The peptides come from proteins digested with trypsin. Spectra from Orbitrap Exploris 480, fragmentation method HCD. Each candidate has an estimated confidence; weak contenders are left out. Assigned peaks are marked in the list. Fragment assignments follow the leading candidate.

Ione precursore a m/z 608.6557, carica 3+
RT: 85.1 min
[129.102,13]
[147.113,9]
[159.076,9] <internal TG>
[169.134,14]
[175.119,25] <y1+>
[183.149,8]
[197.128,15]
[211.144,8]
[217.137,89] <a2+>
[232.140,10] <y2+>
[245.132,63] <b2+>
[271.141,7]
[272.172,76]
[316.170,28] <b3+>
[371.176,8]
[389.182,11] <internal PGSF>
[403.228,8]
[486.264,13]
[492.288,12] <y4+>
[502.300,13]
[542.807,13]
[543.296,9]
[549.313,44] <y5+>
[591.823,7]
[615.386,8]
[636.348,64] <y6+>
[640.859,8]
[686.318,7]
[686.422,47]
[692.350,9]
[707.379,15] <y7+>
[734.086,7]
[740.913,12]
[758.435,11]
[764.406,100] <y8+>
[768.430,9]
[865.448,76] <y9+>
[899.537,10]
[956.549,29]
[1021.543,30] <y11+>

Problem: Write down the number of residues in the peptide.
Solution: 19 residues in total.

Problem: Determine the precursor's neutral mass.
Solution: 1822.945 Da, i.e. (m/z − 1.00728) × 3.

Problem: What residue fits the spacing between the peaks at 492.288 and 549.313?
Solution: The step is 57.025; glycine (G) has residue mass 57.021 and matches it.

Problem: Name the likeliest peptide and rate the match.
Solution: MIAPGSFVGVTGASGFIGR - confident, 99%

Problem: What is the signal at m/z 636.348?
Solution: The peak at m/z 636.348 is the ion y6+, which here means the last 6 residues (SGFIGR), charge 1+.

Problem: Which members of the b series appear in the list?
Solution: b2 and b3.

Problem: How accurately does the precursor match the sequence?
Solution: The calculated m/z equals 608.6539; accordingly, the error equals +2.9 ppm.